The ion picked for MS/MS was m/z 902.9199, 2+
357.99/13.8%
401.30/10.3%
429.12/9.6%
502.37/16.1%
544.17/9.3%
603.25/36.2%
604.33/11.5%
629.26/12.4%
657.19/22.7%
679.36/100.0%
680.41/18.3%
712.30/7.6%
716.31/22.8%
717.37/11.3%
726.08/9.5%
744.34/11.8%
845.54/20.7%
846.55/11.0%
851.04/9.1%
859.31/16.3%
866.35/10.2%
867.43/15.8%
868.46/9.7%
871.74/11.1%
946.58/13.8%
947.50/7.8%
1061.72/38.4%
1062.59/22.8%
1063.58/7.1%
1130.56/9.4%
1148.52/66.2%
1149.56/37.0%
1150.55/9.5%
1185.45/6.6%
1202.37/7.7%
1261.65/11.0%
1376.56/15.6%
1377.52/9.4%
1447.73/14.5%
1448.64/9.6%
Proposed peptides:
  NY(+79.97)ADLSDTELTTLLR (confidence 99%)
PTMs: phosphorylation on Y2
Share of listed intensity explained: 71%
Cleavages seen: 10 of 14
Species: Homo sapiens
Observed mass: 1803.825 Da
Residues whose order the peaks leave open: N1-Y2, E9-L10, L13-R15
What each peak is: [(1148.52, "y10"), (1061.72, "y9"), (1149.56, "y10 isotope"), (603.25, "y5"), (716.31, "y6 or a6"), (1062.59, "y9 isotope"), (657.19, "b5"), (845.54, "y7"), (859.31, "b7"), (502.37, "y4"), (1376.56, "y12"), (1447.73, "y13"), (357.99, "b2"), (946.58, "y8"), (629.26, "a5"), (744.34, "b6"), (604.33, "y5 isotope"), (846.55, "y7 isotope"), (1261.65, "y11"), (401.30, "y3"), (429.12, "b3"), (1448.64, "y13 isotope"), (726.08, "b6-H2O"), (1377.52, "y12 isotope"), (1130.56, "y10-H2O"), (544.17, "b4"), (947.50, "y8 isotope"), (1202.37, "b10"), (1185.45, "b10-NH3")]

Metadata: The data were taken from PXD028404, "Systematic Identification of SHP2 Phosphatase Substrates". The sample was obtained from Homo sapiens. Conditions of this sample: strain: HEK293 SHP2 knockout; material: cells; genotype: SHP2 C459S/D425A substrate-trapping mutant. Enzyme: trypsin. Fragmentation by CID; spectra measured on LTQ Orbitrap Velos. Low-resolution MS/MS; allow 0.5 m/z on fragment masses.